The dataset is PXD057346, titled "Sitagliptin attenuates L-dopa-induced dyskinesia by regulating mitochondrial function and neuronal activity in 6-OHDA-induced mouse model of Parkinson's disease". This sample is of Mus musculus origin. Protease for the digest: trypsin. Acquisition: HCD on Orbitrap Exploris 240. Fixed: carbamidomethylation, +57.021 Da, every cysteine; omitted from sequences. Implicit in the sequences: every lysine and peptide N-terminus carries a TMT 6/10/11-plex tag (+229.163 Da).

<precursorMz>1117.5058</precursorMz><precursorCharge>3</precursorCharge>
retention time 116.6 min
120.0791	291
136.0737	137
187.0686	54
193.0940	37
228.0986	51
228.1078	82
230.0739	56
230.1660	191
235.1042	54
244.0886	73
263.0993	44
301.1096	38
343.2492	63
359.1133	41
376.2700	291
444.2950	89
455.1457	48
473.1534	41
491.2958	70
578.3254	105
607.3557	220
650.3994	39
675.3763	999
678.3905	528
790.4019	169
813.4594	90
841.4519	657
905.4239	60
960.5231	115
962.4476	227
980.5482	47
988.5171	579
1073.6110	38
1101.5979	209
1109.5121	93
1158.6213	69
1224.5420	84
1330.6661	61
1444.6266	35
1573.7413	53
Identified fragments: y1 = 376.2700, y2 = 491.2958, y3 = 578.3254, y4 = 675.3763, y5 = 790.4019, y6 = 905.4239, y7 = 962.4476, y8 = 1109.5121, y9 = 1224.5420, y11 = 1444.6266, b1 = 343.2492, b2 = 444.2950, b3 = 607.3557, b4 = 678.3905, b5 = 841.4519, b6 = 988.5171, b7 = 1101.5979, b8 = 1158.6213, b10 = 1330.6661, b13 = 1573.7413, a4 = 650.3994, a5 = 813.4594, a6 = 960.5231, a7 = 1073.6110, internal DA = 187.0686, internal GGD = 230.0739, internal YA = 235.1042, internal GDA = 244.0886, internal FD = 263.0993, internal GGDA = 301.1096, internal DAGD = 359.1133, imm(F) = 120.0791, imm(Y) = 136.0737, intact tag = 230.1660
Potential peptides:
1. LTYAYFIGGDAGDAFDGYDFGDDPSDK (99%)
Modifications: only the fixed ones
Backbone bonds with an ion: 20 of 26
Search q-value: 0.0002
Protein: Fibrinogen gamma chain (Fgg, Q8VCM7)
Residues: 301-327
Protein's organism: Mus musculus